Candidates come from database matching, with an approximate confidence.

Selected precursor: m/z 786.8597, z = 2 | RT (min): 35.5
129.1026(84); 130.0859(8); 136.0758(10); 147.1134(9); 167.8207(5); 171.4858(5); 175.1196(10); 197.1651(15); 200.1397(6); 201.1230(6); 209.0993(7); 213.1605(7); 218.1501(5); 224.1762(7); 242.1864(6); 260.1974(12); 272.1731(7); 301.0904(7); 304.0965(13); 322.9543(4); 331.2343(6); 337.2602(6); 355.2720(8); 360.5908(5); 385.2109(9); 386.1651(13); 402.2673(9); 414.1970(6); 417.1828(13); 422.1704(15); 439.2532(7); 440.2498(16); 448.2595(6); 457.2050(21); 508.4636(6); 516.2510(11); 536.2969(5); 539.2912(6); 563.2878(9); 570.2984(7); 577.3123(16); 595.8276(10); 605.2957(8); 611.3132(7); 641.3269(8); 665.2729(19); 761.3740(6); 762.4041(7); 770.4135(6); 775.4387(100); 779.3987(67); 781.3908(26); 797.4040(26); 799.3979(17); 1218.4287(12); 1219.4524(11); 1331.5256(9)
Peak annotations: 129.1026 = y1-H2O, 130.0859 = y1-NH3, 147.1134 = y1, 224.1762 = b2-H2O, 242.1864 = b2, 337.2602 = b3-H2O, 355.2720 = b3, 422.1704 = y3, 665.2729 = y5, 1218.4287 = y10, 1331.5256 = y11
Possible sequences:
1. KLIGDDEHGWC(cam)DK (confidence 0.90)
Intensity explained: 24% | Bond coverage: 5 of 12 | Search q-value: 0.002 | Observed mass: 1571.705 Da | Residues whose order the peaks leave open: K1-L2, G4-H8, G9-W10, C11-D12

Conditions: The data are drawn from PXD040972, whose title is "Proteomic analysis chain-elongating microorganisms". Sample details: organism: Clostridium kluyveri-dominated enrichment culture; material: cell pellet; medium: mineral medium. The enzyme used for digestion was trypsin. Spectra were recorded on Q Exactive using HCD fragmentation.